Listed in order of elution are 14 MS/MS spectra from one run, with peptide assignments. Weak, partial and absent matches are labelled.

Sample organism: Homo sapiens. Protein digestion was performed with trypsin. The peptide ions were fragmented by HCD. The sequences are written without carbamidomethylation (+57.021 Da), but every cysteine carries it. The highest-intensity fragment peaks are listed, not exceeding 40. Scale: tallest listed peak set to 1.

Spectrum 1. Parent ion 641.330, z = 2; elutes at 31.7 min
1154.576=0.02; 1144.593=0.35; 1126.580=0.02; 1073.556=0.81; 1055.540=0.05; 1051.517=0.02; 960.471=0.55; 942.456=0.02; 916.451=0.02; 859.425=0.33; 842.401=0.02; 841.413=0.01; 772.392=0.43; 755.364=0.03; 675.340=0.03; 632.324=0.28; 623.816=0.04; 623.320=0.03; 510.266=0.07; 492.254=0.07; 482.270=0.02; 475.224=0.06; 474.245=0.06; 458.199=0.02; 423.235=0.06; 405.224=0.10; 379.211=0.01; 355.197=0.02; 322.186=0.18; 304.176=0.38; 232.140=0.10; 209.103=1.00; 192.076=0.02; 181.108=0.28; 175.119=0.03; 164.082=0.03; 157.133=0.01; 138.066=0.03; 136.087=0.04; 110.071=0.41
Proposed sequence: HALTSPSLGGQ[+0.9840]GR
Certainty: 99%
Molecular formula: C53H88N18O19
Share of listed intensity explained: 95%
Cleavages seen: 9 of 12
Protein's organism: Homo sapiens
Neutral mass: 1280.645 Da
Peak assignments:
175.119  y1
232.140  y2
475.224  y5
675.340  y7
772.392  y8
859.425  y9
960.471  y10
1073.556  y11
1144.593  y12
209.103  b2
322.186  b3
423.235  b4
510.266  b5
458.199  y5-NH3
755.364  y8-NH3
841.413  y9-H2O
842.401  y9-NH3
942.456  y10-H2O
1055.540  y11-H2O
1126.580  y12-H2O
304.176  b3-H2O
405.224  b4-H2O
492.254  b5-H2O
181.108  a2
482.270  a5
632.324  prec-H2O++
355.197  PSLG internal
110.071  imm H

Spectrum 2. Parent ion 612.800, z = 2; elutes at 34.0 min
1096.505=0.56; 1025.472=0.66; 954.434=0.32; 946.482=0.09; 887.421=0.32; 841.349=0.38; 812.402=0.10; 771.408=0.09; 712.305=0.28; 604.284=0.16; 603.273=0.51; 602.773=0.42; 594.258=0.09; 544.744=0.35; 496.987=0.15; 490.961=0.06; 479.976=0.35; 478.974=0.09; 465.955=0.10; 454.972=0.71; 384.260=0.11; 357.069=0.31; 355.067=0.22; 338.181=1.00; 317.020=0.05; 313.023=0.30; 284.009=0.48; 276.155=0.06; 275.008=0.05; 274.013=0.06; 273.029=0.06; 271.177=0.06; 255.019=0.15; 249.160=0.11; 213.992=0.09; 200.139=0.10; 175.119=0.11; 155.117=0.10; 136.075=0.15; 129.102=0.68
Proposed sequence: KAALEMQN[+0.9840]YR
Certainty: 85%
Molecular formula: C52H85N15O17S
Share of listed intensity explained: 42%
Cleavages seen: 7 of 9
Protein's organism: Homo sapiens
Neutral mass: 1223.585 Da
Peak assignments:
175.119  y1
338.181  y2
712.305  y5
841.349  y6
954.434  y7
1025.472  y8
1096.505  y9
200.139  b2
271.177  b3
384.260  b4
887.421  b8
604.284  prec-NH3++
136.075  imm Y

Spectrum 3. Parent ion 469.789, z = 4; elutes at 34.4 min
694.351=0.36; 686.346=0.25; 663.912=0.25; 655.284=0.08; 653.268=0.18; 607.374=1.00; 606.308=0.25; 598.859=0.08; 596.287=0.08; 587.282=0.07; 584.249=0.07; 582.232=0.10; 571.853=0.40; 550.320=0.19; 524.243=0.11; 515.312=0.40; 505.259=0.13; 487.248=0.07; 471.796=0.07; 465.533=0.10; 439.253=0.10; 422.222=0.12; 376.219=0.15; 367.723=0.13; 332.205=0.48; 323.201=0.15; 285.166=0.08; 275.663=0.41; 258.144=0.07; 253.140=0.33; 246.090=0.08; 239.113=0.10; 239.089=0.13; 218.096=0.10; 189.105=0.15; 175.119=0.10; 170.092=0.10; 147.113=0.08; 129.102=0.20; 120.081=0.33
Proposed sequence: GARHKIALSIQKLRER
Certainty: 99%
Molecular formula: C81H146N30O21
Share of listed intensity explained: 52%
Cleavages seen: 8 of 15
Protein's organism: Homo sapiens
Neutral mass: 1875.127 Da
Peak assignments:
175.119  y1
471.796  y7++
515.312  y8++
571.853  y9++
607.374  y10++
663.912  y11++
285.166  b3
422.222  b4
550.320  b5
275.663  b5++
332.205  b6++
367.723  b7++
598.859  y10-NH3++
323.201  b6-H2O++
465.533  prec-NH3++++

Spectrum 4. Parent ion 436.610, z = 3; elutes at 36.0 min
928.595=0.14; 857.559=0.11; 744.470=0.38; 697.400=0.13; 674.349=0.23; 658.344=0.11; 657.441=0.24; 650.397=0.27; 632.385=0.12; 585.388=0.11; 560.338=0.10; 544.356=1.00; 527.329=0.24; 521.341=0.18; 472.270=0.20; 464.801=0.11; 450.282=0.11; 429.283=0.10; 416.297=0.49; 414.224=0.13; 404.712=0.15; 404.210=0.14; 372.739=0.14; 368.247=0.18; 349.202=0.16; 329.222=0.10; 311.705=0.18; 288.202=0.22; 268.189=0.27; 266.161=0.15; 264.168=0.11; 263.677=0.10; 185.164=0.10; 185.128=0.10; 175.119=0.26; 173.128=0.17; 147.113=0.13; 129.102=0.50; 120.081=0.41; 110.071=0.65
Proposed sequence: HKIALSIQKLR via the M+1 peak
Certainty: 90%
Molecular formula: C59H107N19O14
Share of listed intensity explained: 61%
Cleavages seen: 10 of 10
Protein's organism: Homo sapiens
Neutral mass: 1306.808 Da (M+1 peak)
Peak assignments:
175.119  y1
288.202  y2
416.297  y3
544.356  y4
657.441  y5
329.222  y5++
744.470  y6
372.739  y6++
857.559  y7
429.283  y7++
928.595  y8
464.801  y8++
521.341  y9++
585.388  y10++
266.161  b2
450.282  b4
650.397  b6
527.329  y4-NH3
264.168  y4-NH3++
632.385  b6-H2O
185.128  IA internal
110.071  imm H

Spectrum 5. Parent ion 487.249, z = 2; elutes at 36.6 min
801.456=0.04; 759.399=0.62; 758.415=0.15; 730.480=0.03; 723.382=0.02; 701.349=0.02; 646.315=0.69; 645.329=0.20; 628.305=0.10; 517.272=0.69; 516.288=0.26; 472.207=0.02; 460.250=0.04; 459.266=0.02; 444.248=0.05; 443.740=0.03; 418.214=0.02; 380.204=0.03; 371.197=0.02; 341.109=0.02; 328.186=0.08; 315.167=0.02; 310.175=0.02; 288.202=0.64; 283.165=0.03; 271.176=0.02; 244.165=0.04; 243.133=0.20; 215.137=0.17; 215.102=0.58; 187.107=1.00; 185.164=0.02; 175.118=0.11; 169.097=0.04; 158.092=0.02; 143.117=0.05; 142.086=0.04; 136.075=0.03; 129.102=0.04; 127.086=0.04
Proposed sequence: DVLEGGN[+0.9840]LR
Certainty: 99%
Molecular formula: C40H68N12O16
Share of listed intensity explained: 81%
Cleavages seen: 6 of 8
Protein's organism: Homo sapiens
Neutral mass: 972.483 Da
Peak assignments:
175.118  y1
288.202  y2
460.250  y4
517.272  y5
646.315  y6
759.399  y7
380.204  y7++
215.102  b2
328.186  b3
158.092  y1-NH3
271.176  y2-NH3
628.305  y6-H2O
371.197  y7-H2O++
310.175  b3-H2O
187.107  a2
215.137  LE-CO internal
243.133  LE internal

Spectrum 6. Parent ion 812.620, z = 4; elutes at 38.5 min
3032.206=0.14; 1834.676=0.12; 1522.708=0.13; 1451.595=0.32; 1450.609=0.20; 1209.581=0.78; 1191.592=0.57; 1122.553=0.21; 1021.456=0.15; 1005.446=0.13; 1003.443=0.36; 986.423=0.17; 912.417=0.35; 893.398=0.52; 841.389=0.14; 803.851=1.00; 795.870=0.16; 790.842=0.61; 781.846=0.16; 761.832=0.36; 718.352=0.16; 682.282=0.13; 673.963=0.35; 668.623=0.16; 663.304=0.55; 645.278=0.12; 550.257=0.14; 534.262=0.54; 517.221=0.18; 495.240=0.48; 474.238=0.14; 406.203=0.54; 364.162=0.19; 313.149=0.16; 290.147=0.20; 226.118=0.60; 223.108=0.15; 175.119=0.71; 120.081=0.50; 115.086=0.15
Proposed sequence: AAFTTPDHAPLSPQ[+0.9840]SSVASSGSEQTEEQGSSR
Certainty: 85%
Molecular formula: C133H207N39O56
Share of listed intensity explained: 58%
Cleavages seen: 13 of 31
Protein's organism: Homo sapiens
Neutral mass: 3246.451 Da
Peak assignments:
175.119  y1
406.203  y4
534.262  y5
663.304  y6
893.398  y8
1021.456  y9
290.147  b3
841.389  b8
912.417  b9
1122.553  b11
1209.581  b12
718.352  b14++
1522.708  b15
1003.443  y9-H2O
682.282  y13-H2O++
1450.609  y14-H2O
1451.595  y14-NH3
474.238  b5-H2O
1191.592  b12-H2O
115.086  a2
120.081  imm F

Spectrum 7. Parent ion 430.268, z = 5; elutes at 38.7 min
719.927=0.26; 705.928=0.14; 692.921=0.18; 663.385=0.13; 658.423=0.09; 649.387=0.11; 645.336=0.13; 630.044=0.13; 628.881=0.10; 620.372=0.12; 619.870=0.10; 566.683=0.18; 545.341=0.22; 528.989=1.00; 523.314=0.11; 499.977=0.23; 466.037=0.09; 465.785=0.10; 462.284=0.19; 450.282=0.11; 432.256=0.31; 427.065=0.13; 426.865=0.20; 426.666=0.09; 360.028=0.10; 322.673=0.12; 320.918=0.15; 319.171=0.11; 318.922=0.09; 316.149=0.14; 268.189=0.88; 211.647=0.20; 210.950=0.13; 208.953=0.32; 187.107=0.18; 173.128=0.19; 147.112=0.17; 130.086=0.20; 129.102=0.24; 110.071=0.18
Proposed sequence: HKIALSIQKLRERQSVLK
Certainty: 90%
Molecular formula: C95H171N31O25
Share of listed intensity explained: 41%
Cleavages seen: 6 of 17
Protein's organism: Homo sapiens
Neutral mass: 2146.304 Da
Peak assignments:
147.112  y1
692.921  y11++
462.284  y11+++
499.977  y12+++
528.989  y13+++
566.683  y14+++
450.282  b4
630.044  b16+++
129.102  y1-H2O
130.086  y1-NH3
426.666  prec-H2O^5
426.865  prec-NH3^5
110.071  imm H
427.065  prec-NH3^5 isotope

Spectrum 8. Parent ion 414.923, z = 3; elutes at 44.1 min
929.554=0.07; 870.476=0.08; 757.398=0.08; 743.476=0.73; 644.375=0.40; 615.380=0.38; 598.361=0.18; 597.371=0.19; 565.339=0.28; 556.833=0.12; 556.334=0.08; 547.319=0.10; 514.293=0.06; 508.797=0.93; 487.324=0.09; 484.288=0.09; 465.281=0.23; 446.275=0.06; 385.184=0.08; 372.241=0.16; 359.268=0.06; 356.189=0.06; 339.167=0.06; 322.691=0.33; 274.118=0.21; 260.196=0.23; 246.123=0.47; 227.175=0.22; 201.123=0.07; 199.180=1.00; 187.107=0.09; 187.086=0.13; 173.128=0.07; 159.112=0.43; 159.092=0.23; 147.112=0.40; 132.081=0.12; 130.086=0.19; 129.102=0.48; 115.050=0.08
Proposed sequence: LLSWKQQVLK
Certainty: 99%
Molecular formula: C59H99N15O14
Share of listed intensity explained: 72%
Cleavages seen: 9 of 9
Protein's organism: Homo sapiens
Neutral mass: 1241.747 Da
Peak assignments:
147.112  y1
260.196  y2
359.268  y3
487.324  y4
615.380  y5
743.476  y6
372.241  y6++
929.554  y7
465.281  y7++
508.797  y8++
565.339  y9++
227.175  b2
129.102  y1-H2O
130.086  y1-NH3
556.334  y9-H2O++
199.180  a2
173.128  LS-CO internal
201.123  LS internal
246.123  SW-CO internal
274.118  SW internal
356.189  QQV internal
484.288  KQQV internal
159.092  imm W

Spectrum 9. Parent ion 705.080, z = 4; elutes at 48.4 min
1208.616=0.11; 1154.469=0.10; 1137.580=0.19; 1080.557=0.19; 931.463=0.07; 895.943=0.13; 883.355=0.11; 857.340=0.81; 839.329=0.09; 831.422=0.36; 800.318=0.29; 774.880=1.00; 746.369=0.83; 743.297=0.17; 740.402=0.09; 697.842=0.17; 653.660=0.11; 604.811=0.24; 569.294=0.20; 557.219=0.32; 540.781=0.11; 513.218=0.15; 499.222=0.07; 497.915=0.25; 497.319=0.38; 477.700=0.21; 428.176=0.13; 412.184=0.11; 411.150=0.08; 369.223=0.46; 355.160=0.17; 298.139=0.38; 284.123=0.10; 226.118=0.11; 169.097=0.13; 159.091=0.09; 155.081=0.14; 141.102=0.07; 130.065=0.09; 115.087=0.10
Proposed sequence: [+42.0106]-QGSDEWGGPAELGPGEAGPGWQDKPPR
Certainty: 90%
Molecular formula: C123H177N35O42
Share of listed intensity explained: 69%
Cleavages seen: 13 of 26
Protein's organism: Homo sapiens
Neutral mass: 2816.291 Da
Peak assignments:
369.223  y3
497.319  y4
740.402  y6
1080.557  y9
540.781  y9++
1137.580  y10
569.294  y10++
1208.616  y11
604.811  y11++
697.842  y13++
746.369  y14++
497.915  y14+++
774.880  y15++
831.422  y16++
895.943  y17++
931.463  y18++
653.660  y19+++
141.102  PA-CO internal
155.081  GP internal
169.097  PA internal
226.118  GPA internal
284.123  PGE internal
298.139  PAE internal
355.160  GPAE internal
412.184  PGEAG internal
159.091  imm W

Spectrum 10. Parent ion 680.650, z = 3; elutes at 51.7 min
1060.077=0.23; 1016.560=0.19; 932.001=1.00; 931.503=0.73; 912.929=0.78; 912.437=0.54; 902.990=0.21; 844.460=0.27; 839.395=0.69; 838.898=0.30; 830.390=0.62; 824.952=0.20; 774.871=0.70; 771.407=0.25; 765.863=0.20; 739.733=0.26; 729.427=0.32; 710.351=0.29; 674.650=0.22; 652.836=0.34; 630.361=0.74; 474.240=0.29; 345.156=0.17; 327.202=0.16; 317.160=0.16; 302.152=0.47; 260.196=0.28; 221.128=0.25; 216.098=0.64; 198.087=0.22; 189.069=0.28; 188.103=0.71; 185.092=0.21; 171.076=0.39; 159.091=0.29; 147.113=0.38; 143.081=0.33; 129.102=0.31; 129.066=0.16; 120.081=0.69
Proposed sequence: NTFQ[+0.9840]EDGSGMKDVPSWLK
Certainty: 95%
Molecular formula: C89H134N22O31S
Share of listed intensity explained: 62%
Cleavages seen: 10 of 17
Protein's organism: Homo sapiens
Neutral mass: 2038.928 Da
Peak assignments:
147.113  y1
260.196  y2
630.361  y5
729.427  y6
844.460  y7
652.836  y12++
710.351  y13++
774.871  y14++
839.395  y15++
912.929  y16++
216.098  b2
129.102  y1-H2O
765.863  y14-H2O++
830.390  y15-H2O++
198.087  b2-H2O
345.156  b3-H2O
188.103  a2
674.650  prec-H2O+++
185.092  PS internal
189.069  GM internal
474.240  MKDV internal
120.081  imm F
159.091  imm W

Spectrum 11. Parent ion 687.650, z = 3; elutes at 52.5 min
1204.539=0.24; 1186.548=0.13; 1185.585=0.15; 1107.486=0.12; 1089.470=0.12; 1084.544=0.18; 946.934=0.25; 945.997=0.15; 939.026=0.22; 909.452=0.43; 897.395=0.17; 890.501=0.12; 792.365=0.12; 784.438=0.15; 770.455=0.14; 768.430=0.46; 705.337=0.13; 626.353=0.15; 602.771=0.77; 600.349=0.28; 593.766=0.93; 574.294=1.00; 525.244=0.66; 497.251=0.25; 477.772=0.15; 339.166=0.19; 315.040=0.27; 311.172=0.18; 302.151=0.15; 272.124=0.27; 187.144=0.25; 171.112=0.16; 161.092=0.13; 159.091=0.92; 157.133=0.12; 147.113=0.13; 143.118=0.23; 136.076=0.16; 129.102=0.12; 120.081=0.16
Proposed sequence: [-17.0265]-QNLWFANPGGSNSMPSQSR
Certainty: 90%
Molecular formula: C88H129N27O29S
Share of listed intensity explained: 53%
Cleavages seen: 7 of 18
Protein's organism: Homo sapiens
Neutral mass: 2059.928 Da
Peak assignments:
574.294  y5
705.337  y6
792.365  y7
1107.486  y11
1204.539  y12
602.771  y12++
339.166  b3
525.244  b4
1089.470  y11-H2O
593.766  y12-H2O++
311.172  a3
497.251  a4
120.081  imm F
159.091  imm W

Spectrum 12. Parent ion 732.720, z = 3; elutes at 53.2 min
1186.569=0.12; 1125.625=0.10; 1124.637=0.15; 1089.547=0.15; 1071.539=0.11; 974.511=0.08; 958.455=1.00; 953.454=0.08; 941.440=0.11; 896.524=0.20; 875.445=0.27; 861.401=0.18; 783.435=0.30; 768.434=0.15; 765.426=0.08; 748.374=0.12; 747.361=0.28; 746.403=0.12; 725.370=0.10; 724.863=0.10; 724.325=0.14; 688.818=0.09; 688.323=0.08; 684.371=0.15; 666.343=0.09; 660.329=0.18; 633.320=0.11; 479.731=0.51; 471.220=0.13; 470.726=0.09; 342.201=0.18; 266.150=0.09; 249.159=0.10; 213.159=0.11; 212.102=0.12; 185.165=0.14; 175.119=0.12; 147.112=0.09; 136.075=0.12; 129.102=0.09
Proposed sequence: LVGQGASAVLLDLPNSGGEAQAK via the M+1 peak
Certainty: 90%
Molecular formula: C94H159N27O33
Share of listed intensity explained: 64%
Cleavages seen: 11 of 22
Protein's organism: Homo sapiens
Neutral mass: 2195.138 Da (M+1 peak)
Peak assignments:
147.112  y1
660.329  y7
747.361  y8
861.401  y9
958.455  y10
479.731  y10++
1071.539  y11
1186.569  y12
213.159  b2
684.371  b8
783.435  b9
896.524  b10
1124.637  b12
129.102  y1-H2O
470.726  y10-H2O++
471.220  y10-NH3++
765.426  b9-H2O
185.165  a2
212.102  PN internal
342.201  LLD internal

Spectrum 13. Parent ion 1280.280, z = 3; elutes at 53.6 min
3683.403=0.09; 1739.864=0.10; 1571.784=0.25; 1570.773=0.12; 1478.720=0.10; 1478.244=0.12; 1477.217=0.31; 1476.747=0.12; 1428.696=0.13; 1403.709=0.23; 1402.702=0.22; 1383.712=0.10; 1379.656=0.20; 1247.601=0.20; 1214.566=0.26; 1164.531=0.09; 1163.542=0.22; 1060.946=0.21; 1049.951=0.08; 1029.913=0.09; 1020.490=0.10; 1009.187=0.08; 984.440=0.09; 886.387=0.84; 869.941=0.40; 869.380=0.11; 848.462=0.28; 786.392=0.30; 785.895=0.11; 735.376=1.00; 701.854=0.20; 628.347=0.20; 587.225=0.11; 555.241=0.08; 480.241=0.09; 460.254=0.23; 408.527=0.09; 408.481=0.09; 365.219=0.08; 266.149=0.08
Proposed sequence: DPPAVENYPPPPAPAPTDGSEPAPAPVADGDIPSQFTR via the M+1 peak
Certainty: 60%
Neutral mass: 3837.818 Da (M+1 peak)
Peak assignments:
735.376  y6
848.462  y7
1402.702  y13
701.854  y13++
1570.773  y15
785.895  y15++
869.941  y17++
1379.656  y28++
1476.747  y30++
480.241  b5
886.387  b8
869.380  b8-NH3
266.149  PPA internal
365.219  PPAV internal
460.254  PPPPA internal
555.241  PVADGD internal
786.392  y15++ isotope
1403.709  y13 isotope
1571.784  y15 isotope

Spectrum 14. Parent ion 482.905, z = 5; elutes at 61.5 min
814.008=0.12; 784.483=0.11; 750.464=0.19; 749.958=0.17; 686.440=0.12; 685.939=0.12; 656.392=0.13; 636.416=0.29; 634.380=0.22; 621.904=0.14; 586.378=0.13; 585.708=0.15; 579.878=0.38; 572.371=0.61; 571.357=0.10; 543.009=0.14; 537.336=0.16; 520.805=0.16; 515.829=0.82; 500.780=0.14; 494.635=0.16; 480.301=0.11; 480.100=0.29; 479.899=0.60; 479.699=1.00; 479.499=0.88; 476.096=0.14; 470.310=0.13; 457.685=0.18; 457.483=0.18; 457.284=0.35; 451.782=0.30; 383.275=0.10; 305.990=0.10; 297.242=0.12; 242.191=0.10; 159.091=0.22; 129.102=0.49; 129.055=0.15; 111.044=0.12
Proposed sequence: KRLLSWKQQVLKLLRTFPR
Certainty: 90%
Molecular formula: C113H192N34O24
Share of listed intensity explained: 69%
Cleavages seen: 8 of 18
Protein's organism: Homo sapiens
Neutral mass: 2409.489 Da
Peak assignments:
451.782  y7++
515.829  y8++
572.371  y9++
621.904  y10++
685.939  y11++
749.958  y12++
814.008  y13++
543.009  y13+++
457.284  y18^5
784.483  b6
634.380  b10++
479.499  prec-NH3^5
383.275  RLL internal
470.310  RLLS internal
159.091  imm W
457.483  y18^5 isotope
457.685  y18^5 2nd isotope
479.699  prec-NH3^5 isotope
479.899  prec-NH3^5 2nd isotope
480.100  prec-NH3^5 3rd isotope
686.440  y11++ isotope
750.464  y12++ isotope